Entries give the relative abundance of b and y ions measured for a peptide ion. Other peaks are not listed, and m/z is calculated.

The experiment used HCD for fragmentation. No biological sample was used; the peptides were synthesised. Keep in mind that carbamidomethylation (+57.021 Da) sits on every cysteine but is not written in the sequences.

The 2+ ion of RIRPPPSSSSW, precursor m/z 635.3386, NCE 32
205.097	49	y1
270.192	6	b2
292.129	51	y2
359.230	5	b6(2+)
379.161	3	y3
402.746	11	b7(2+)
426.294	71	b3
446.262	11	b8(2+)
489.778	20	b9(2+)
533.294	54	b10(2+)
650.278	16	y6
747.331	28	y7
844.384	100	y8
1000.485	10	y9
1113.569	18	y10

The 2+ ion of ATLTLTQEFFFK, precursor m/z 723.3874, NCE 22
147.113	19	y1
173.092	19	b2
286.176	10	b3
294.181	18	y2
387.224	35	b4
441.250	21	y3
500.308	8	b5
580.803	11	y9(2+)
588.318	20	y4
637.345	31	y10(2+)
717.361	60	y5
845.419	27	y6
946.467	100	y7
1059.551	46	y8
1160.599	58	y9
1273.683	15	y10
1299.662	7	b11

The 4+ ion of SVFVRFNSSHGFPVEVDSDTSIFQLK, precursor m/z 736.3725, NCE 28
147.113	13	y1
187.108	8	b2
260.197	13	y2
388.255	9	y3
418.747	3	y7(2+)
488.246	5	b13(3+)
519.777	2	y9(2+)
535.324	40	y4
564.283	4	b15(3+)
581.294	6	b10(2+)
589.346	3	b5
609.804	10	b11(2+)
648.408	24	y5
669.334	8	y18(3+)
683.339	48	b12(2+)
731.865	22	b13(2+)
735.440	40	y6
781.399	51	b14(2+)
789.406	3	y14(2+)
836.488	27	y7
845.920	100	b15(2+)
895.455	29	b16(2+)
951.515	18	y8
952.968	23	b17(2+)
996.484	5	b18(2+)
1038.547	14	y9
1053.998	9	b19(2+)
1153.573	11	y10
1365.670	7	b12

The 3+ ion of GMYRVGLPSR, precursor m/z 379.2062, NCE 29
175.119	17	y1
180.106	14	y3(2+)
189.069	3	b2
236.648	1	y4(2+)
254.620	1	b4(2+)
262.151	11	y2
304.155	1	b5(2+)
359.204	49	y3
392.743	6	y7(2+)
472.288	2	y4
474.275	100	y8(2+)
508.234	7	b4
529.309	8	y5
539.795	4	y9(2+)
607.302	2	b5
628.378	9	y6
664.324	17	b6
777.408	3	b7

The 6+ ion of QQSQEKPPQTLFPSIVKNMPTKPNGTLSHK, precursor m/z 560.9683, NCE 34
147.113	40	y1
257.124	19	b2
284.172	19	y2
344.156	14	b3
371.204	16	y3
413.706	9	b7(2+)
427.230	45	y8(2+)
462.233	14	b8(2+)
484.288	11	y4
491.277	12	y9(2+)
518.280	11	y14(3+)
526.262	19	b9(2+)
576.786	22	b10(2+)
590.328	48	y11(2+)
601.258	12	b5
618.008	22	y17(3+)
633.328	19	b11(2+)
642.357	8	y6
650.359	100	y18(3+)
655.848	13	y12(2+)
684.369	11	b18(3+)
699.382	27	y19(3+)
712.869	22	y13(2+)
756.400	17	y7
776.917	24	y14(2+)
826.451	21	y15(2+)
853.453	75	y8
855.446	13	b15(2+)
882.993	11	y16(2+)
923.458	13	b8
926.509	14	y17(2+)
1179.648	13	y11

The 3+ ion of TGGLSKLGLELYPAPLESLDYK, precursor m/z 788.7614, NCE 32
147.113	7	y1
159.076	10	b2
216.098	15	b3
310.176	30	y2
329.182	9	b4
414.253	4	b9(2+)
416.214	5	b5
425.203	7	y3
478.774	20	b10(2+)
482.753	63	y8(2+)
518.271	5	y9(2+)
535.316	9	b11(2+)
538.287	6	y4
544.309	9	b6
566.798	21	y10(2+)
625.319	22	y5
648.330	5	y11(2+)
657.393	11	b7
714.414	7	b8
754.362	19	y6
827.499	12	b9
867.446	11	y7
956.541	52	b10
964.499	82	y8
1035.536	17	y9
1069.625	41	b11
1132.589	100	y10
1232.688	14	b12
1295.652	7	y11
1400.778	2	b14
1408.736	1	y12

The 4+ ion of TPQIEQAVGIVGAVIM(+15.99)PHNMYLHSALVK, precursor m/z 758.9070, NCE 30
147.113	13	y1
359.265	4	y3
517.334	3	y5
632.999	5	y17(3+)
654.393	5	y6
656.845	13	y11(2+)
697.352	18	b6
705.372	23	y12(2+)
768.389	46	b7
778.889	16	y13(2+)
835.431	31	y14(2+)
867.457	20	b8
868.442	14	b24(3+)
884.966	20	y15(2+)
920.484	27	y16(2+)
924.479	94	b9
930.541	5	y8
948.995	100	y17(2+)
998.529	48	y18(2+)
1037.563	37	b10
1061.581	5	y9
1083.582	5	y20(2+)
1175.624	5	y10
1409.736	23	y12

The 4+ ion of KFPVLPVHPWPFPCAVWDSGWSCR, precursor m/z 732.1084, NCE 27
175.119	13	y1
276.171	18	b2
335.150	10	y2
422.182	36	y3
527.214	22	y8(2+)
576.748	7	y9(2+)
585.376	8	b5
591.981	6	b15(3+)
601.348	12	b10(2+)
608.261	26	y4
665.282	42	y5
687.031	6	b17(3+)
723.408	80	b12(2+)
740.808	6	y12(2+)
752.314	70	y6
851.950	25	b14(2+)
867.341	94	y7
887.469	100	b15(2+)
918.556	7	b8
937.003	88	b16(2+)
1053.421	89	y8
1087.556	5	b18(2+)
1152.489	14	y9
1159.583	5	b20(2+)
1201.688	6	b10
1399.162	4	y23(2+)
1445.809	4	b12

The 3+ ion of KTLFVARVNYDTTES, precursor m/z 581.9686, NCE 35
106.050	100	y1
230.150	16	b2
235.092	7	y2
343.234	5	b3
408.758	3	b7(2+)
490.302	6	b4
515.314	22	b9(2+)
589.371	4	b5
596.846	15	b10(2+)
654.359	43	b11(2+)
704.883	9	b12(2+)
755.407	8	b13(2+)
816.509	3	b7
1029.620	4	b9

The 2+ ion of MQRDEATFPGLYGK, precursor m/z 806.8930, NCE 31
147.113	20	y1
204.134	66	y2
260.106	1	b2
367.198	77	y3
416.207	5	b3
416.685	1	b7(2+)
480.282	12	y4
490.219	4	b8(2+)
531.234	10	b4
537.303	7	y5
538.745	1	b9(2+)
567.256	18	b10(2+)
623.798	8	b11(2+)
634.356	96	y6
660.277	11	b5
677.344	3	y12(2+)
705.330	3	b12(2+)
731.314	9	b6
733.840	1	b13(2+)
781.424	15	y7
832.362	24	b7
882.472	5	y8
953.509	6	y9
979.430	100	b8
1076.483	2	b9
1082.552	4	y10
1133.504	36	b10
1197.579	1	y11
1246.589	56	b11
1409.652	26	b12
1466.673	13	b13